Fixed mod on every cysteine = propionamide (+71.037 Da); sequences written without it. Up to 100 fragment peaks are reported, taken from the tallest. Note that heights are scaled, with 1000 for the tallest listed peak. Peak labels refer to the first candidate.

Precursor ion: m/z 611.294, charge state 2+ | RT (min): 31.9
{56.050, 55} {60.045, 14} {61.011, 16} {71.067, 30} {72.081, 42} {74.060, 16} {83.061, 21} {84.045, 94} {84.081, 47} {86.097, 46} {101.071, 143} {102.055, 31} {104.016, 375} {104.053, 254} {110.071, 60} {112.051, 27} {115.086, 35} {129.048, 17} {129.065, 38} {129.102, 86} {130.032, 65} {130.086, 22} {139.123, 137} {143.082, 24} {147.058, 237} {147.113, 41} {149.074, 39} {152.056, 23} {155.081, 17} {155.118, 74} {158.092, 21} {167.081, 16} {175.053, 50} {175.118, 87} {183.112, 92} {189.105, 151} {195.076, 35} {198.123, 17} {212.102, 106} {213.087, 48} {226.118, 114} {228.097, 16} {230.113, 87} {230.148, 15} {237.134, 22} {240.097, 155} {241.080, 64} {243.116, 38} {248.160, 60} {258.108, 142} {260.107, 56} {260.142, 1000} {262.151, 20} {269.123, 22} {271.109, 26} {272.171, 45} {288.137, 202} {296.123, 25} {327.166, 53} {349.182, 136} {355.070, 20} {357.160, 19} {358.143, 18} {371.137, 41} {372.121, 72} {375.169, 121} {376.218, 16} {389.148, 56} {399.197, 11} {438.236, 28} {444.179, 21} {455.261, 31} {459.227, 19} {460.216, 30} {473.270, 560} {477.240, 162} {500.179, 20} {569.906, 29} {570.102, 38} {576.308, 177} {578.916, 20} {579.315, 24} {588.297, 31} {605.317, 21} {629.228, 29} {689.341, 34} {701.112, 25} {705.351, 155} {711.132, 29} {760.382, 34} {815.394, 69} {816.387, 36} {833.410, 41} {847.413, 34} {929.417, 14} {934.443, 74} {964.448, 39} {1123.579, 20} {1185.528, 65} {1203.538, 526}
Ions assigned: a2 260.142, y4 473.270, a1 147.058, b2 288.137, imm(Q) 101.071, b3 375.169, imm(Q-NH3) 84.045, y1-H2O 129.102, y9 934.443, y2 248.160, internal-PQT 327.166, imm(K-NH3) 84.081, imm(L/I) 86.097, y1 147.113, y6 689.341, y7 760.382, y8 847.413, y5 588.297, y4-H2O 455.261, y1-NH3 130.086, b3-H2O 357.160, imm(T) 74.060, y3 376.218, y2-H2O 230.148, imm(S) 60.045
Potential peptides: {"CLSSATDPQTK": 0.99}
Modifications: only the fixed ones
Calculated mass: 1220.5707 Da
Explained intensity: 39%
Bond coverage: 9 of 10
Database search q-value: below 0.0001
Protein: Protein transport protein Sec31A (SEC31A, O94979)
Location: 1130-1140
Protein's organism: Homo sapiens
Residues the ladder does not order: C1-L2
Probable co-eluting peptide: QEMQEVQSSR, charge 2, m/z 611.28; its peaks: y1 175.118, b2 258.108, y2 262.151, y3 349.182, b3 389.148, y4 477.240, y5 576.308, y6 705.351, y7 833.410, y8 964.448

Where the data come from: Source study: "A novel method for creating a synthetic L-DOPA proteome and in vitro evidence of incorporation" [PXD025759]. Taxon: Homo sapiens. Sample details: strain: SH-SY5Y; material: cell lysate tryptic digest (pooled, untreated cells); treatment: none (unconverted control digest); dose: none. The proteins underwent trypsin digestion. The mass spectrometer used for acquisition was Q Exactive.